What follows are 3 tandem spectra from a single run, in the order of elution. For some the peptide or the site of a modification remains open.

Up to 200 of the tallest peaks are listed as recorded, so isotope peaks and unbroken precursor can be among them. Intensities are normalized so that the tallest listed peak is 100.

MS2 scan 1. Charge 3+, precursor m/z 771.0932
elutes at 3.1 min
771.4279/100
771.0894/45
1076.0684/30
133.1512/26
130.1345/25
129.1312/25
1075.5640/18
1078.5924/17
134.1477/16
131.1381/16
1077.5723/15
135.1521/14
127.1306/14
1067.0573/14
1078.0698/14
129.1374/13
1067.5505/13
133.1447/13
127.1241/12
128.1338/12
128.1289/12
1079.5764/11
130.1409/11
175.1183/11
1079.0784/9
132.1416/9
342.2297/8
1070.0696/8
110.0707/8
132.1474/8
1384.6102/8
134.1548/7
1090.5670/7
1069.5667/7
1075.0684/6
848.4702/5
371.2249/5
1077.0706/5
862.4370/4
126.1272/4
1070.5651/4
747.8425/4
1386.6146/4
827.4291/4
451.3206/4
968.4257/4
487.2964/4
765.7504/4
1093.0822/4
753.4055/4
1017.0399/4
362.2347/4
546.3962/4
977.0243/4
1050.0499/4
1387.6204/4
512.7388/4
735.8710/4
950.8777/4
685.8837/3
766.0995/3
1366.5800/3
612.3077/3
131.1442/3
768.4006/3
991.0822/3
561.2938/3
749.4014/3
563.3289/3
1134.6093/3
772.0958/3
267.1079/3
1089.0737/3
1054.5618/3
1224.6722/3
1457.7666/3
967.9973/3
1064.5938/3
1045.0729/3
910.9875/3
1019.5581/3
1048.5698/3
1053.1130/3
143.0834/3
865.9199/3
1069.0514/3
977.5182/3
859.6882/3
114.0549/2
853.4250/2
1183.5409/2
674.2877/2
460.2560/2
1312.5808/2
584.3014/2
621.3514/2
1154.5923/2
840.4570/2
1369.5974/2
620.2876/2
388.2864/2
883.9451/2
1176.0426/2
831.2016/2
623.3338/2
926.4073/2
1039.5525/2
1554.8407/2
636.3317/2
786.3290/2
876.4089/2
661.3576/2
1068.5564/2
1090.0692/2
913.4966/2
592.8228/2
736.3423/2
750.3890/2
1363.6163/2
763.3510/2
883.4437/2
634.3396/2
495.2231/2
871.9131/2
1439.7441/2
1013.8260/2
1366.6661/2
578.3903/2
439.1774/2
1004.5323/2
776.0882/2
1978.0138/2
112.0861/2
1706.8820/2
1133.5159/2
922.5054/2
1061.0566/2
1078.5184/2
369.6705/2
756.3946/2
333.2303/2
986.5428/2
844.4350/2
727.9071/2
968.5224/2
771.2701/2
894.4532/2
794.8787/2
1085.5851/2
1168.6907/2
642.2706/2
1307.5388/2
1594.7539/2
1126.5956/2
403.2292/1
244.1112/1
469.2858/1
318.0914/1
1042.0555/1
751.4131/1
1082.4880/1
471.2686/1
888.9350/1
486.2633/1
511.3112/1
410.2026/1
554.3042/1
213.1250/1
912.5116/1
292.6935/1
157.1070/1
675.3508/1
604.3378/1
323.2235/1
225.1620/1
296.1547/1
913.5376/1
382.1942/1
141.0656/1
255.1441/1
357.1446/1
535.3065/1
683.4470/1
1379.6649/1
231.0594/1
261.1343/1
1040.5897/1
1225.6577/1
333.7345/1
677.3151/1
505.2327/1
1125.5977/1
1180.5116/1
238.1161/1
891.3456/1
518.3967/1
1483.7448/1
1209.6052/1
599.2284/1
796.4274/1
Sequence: K[TMTpro]IHEEEVRELQEQLAR
Posterior probability: 0.85
Runners-up: [TMTpro]-KIHEEEVRELQEQLAR [0.05]
Explained peaks for the first candidate: 110.0707 is H immonium | 112.0861 is R-NH3 immonium | 126.1272 is reporter | 127.1241 is reporter | 127.1306 is reporter | 128.1289 is reporter | 128.1338 is reporter | 129.1312 is reporter | 129.1374 is reporter | 130.1345 is reporter | 130.1409 is reporter | 131.1381 is reporter | 131.1442 is reporter | 132.1416 is reporter | 132.1474 is reporter | 133.1447 is reporter | 133.1512 is reporter | 134.1477 is reporter | 134.1548 is reporter | 135.1521 is reporter | 157.1070 is y_1-H2O | 175.1183 is y_1 | 333.2303 is b_3-H2O 2+ | 333.7345 is b_3-H2O 2+ M+1 | 342.2297 is b_3 2+ | 469.2858 is y_4-H2O | 471.2686 is b_5 2+ | 487.2964 is y_4 | 518.3967 is a_2 | 546.3962 is b_2 | 621.3514 is y_10 2+ | 683.4470 is b_3 | 685.8837 is y_11 2+ | 727.9071 is b_9 2+ | 750.3890 is y_12 2+ | 771.0894 is prec 3+ | 771.4279 is prec 3+ M+1 | 840.4570 is y_7-NH3 | 848.4702 is b_11 2+ | 883.4437 is y_14 2+ | 883.9451 is y_14 2+ M+1 | 967.9973 is b_13-H2O 2+ | 968.5224 is y_8-H2O | 977.0243 is b_13 2+ | 977.5182 is b_13 2+ M+1 | 986.5428 is y_8 | 1125.5977 is y_9-NH3 | 1126.5956 is y_9-NH3 M+1 | 1224.6722 is y_10-NH3

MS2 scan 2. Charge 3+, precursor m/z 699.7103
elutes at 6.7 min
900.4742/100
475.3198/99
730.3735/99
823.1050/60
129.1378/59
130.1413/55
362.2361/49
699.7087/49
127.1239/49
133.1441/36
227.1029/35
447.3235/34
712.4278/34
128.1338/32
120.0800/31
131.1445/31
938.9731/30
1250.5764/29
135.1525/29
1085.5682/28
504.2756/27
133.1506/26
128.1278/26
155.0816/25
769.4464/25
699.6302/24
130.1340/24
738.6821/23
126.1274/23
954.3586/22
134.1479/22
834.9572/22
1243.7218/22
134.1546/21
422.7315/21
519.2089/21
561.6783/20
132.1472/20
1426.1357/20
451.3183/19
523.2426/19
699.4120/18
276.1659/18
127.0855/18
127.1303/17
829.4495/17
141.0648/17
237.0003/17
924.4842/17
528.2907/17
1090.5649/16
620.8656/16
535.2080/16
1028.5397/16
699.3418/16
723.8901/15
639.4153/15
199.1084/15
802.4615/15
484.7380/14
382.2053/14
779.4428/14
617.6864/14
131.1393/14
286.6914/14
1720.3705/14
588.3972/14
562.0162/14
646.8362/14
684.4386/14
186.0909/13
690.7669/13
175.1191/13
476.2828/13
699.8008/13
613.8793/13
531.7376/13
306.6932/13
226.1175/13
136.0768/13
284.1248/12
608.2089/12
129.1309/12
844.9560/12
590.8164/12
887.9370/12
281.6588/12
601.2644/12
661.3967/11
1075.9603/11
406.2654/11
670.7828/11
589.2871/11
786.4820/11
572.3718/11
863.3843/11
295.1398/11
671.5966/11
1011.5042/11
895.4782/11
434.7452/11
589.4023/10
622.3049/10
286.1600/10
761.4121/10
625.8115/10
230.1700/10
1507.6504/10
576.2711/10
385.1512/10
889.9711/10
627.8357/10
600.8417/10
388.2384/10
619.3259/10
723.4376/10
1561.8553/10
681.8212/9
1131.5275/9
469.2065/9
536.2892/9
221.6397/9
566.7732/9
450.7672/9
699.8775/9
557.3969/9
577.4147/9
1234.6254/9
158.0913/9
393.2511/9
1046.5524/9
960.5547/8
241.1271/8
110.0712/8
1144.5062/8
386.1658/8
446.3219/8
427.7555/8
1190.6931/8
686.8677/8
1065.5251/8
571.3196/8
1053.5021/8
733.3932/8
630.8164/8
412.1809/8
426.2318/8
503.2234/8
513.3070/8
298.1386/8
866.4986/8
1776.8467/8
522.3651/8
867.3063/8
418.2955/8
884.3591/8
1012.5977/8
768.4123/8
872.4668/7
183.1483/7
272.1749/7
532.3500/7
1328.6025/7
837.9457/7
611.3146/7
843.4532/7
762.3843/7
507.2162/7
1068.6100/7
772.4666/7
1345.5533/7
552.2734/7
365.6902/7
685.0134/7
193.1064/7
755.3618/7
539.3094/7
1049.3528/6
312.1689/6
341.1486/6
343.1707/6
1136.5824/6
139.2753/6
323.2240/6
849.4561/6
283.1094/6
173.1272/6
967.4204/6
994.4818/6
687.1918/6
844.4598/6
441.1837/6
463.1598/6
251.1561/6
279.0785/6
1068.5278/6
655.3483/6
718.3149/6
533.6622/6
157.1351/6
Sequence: [TMTpro]-GLPRGPEGQ[Deamidated]GLPEVETR
Posterior probability: 0.55
Runners-up: [TMTpro]-GLPRGPEGQGLPEVETR picked at isotope +1 [0.30]
Explained peaks for the first candidate: 126.1274 is reporter | 127.1239 is reporter | 127.1303 is reporter | 128.1278 is reporter | 128.1338 is reporter | 129.1309 is reporter | 129.1378 is reporter | 130.1340 is reporter | 130.1413 is reporter | 131.1393 is reporter | 131.1445 is reporter | 132.1472 is reporter | 133.1441 is reporter | 133.1506 is reporter | 134.1479 is reporter | 134.1546 is reporter | 135.1525 is reporter | 158.0913 is y_1-NH3 | 175.1191 is y_1 | 276.1659 is y_2 | 284.1248 is internal GPE | 362.2361 is b_1 | 365.6902 is y_6 2+ | 393.2511 is b_5 2+ | 447.3235 is a_2 | 475.3198 is b_2 | 504.2756 is y_4 | 572.3718 is b_3 | 590.8164 is b_9-NH3 2+ | 619.3259 is b_10-NH3 2+ | 627.8357 is b_10 2+ | 699.7087 is prec 3+ | 730.3735 is y_6 | 843.4532 is y_7 | 844.4598 is y_7 M+1 | 900.4742 is y_8 | 1011.5042 is y_9-H2O | 1068.5278 is y_10-H2O | 1068.6100 is b_8

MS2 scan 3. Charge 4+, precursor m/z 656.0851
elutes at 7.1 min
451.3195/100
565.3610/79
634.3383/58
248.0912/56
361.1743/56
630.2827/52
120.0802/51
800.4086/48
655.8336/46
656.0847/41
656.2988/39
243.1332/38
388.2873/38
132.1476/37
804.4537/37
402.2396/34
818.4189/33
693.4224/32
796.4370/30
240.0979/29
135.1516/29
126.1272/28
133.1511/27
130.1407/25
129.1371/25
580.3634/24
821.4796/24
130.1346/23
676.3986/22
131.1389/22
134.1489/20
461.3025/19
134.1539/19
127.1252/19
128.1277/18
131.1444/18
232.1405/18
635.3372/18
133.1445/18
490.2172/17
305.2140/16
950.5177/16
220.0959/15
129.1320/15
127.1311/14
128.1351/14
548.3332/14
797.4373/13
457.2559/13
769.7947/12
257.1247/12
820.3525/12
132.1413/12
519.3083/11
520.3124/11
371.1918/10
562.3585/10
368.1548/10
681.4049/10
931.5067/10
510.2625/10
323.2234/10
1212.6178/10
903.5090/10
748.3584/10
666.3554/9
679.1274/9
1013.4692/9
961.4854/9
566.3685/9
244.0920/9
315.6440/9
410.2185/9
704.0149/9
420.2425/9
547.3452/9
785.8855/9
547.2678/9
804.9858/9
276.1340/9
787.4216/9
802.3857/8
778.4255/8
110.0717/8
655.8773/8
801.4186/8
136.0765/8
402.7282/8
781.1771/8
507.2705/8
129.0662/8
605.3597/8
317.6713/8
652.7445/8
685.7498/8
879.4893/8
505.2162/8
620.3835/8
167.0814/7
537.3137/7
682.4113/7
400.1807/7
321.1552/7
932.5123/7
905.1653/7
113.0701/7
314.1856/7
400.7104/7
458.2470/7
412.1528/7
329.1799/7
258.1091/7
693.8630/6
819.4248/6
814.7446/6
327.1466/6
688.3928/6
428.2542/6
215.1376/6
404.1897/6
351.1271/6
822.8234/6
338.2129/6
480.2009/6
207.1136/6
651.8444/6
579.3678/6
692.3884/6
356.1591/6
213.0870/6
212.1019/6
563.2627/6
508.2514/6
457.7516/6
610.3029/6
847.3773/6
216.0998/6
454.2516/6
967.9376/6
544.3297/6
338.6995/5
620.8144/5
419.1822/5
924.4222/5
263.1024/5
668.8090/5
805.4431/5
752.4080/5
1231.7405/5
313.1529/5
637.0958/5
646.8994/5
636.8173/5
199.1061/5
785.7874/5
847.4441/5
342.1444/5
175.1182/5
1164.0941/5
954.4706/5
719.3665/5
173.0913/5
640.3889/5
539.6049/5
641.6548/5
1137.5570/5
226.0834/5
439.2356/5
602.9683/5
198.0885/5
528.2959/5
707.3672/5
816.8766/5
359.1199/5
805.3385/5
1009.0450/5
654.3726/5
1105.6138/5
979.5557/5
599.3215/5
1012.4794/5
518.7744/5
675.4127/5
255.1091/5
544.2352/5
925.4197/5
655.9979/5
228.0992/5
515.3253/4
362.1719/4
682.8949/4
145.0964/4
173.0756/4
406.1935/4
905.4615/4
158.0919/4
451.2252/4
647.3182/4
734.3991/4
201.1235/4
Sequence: [TMTpro]-DVDPSLSSATAGGSFQDTEK[TMTpro] picked at isotope +1
Posterior probability: 0.90
Runners-up: none found
Explained peaks: 120.0802 is F immonium | 126.1272 is reporter | 127.1252 is reporter | 127.1311 is reporter | 128.1277 is reporter | 128.1351 is reporter | 129.1320 is reporter | 129.1371 is reporter | 130.1346 is reporter | 130.1407 is reporter | 131.1389 is reporter | 131.1444 is reporter | 132.1413 is reporter | 132.1476 is reporter | 133.1445 is reporter | 133.1511 is reporter | 134.1489 is reporter | 134.1539 is reporter | 135.1516 is reporter | 305.2140 is intact tag | 420.2425 is b_1 | 451.3195 is y_1 | 519.3083 is b_2 | 520.3124 is b_2 M+1 | 562.3585 is y_2-H2O | 580.3634 is y_2 | 634.3383 is b_3 | 635.3372 is b_3 M+1 | 636.8173 is y_9 2+ | 655.8336 is prec 4+ | 656.0847 is prec 4+ M+1 | 681.4049 is y_3 | 682.4113 is y_3 M+1 | 778.4255 is y_4-H2O | 796.4370 is y_4 | 797.4373 is y_4 M+1 | 800.4086 is b_5-H2O | 801.4186 is b_5-H2O M+1 | 818.4189 is b_5 | 819.4248 is b_5 M+1 | 903.5090 is a_6 | 931.5067 is b_6 | 932.5123 is b_6 M+1

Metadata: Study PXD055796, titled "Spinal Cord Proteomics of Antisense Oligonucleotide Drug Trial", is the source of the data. The sample is from Homo sapiens. Conditions of this sample: run type: fraction series; material: spinal cord tissue; extract: high-pH reversed-phase peptide fraction; fraction: 54. Proteins were subjected to digestion with trypsin. Note that the data were acquired on Orbitrap Astral with HCD fragmentation.